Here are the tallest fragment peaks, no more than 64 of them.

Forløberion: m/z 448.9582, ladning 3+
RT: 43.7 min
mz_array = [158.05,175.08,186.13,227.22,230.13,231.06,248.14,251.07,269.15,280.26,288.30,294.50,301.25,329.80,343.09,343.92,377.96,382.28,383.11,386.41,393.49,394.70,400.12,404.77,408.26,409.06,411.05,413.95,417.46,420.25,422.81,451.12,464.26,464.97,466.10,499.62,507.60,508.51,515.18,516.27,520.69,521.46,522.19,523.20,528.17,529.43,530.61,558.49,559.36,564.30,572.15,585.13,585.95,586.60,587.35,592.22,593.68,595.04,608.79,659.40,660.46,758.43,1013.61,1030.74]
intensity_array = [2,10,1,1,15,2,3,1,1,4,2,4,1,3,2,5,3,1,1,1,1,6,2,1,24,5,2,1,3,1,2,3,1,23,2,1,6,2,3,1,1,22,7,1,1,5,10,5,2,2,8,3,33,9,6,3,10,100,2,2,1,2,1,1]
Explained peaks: 175.08 (y1 +R), 659.40 (y5), 587.35 (b1 +[+229.1629]-K[+229.1629]), 343.92 (b2++ +V), 408.26 (b3++ +E), 464.97 (b4++ +L), 521.46 (b5++ +L), 585.95 (b6++ +E), 158.05 (y1-NH3), 400.12 (y3-NH3), 660.46 (y5 isotope)
Leading candidate: [+229.1629]-K[+229.1629]VELLER
Conf.: 0.90
Next best: [+229.1629]-K[+229.1629]LVEELR [0.10]
Mods: a TMT 6/10/11-plex tag on the N-terminus and a TMT 6/10/11-plex tag on K1
Monoisotopic mass: 1343.8542 Da
Precursor mass error: -1.1 ppm
Bonds covered: 6 of 6
Residues the ladder does not order: none

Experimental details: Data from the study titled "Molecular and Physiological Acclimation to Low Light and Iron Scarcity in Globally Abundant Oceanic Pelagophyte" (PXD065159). The sample was taken from Pelagomonas calceolata. The sample: strain: CCMP1756; material: cells; medium: Aquil synthetic seawater; mixed conditions: iron replete, deplete and resupply at high and low light, day and night, plus pooled reference; fraction: 3. The digestion used trypsin. Acquisition details: instrument LTQ Orbitrap Velos, fragmentation CID. Low-resolution MS/MS; allow 0.5 m/z on fragment masses.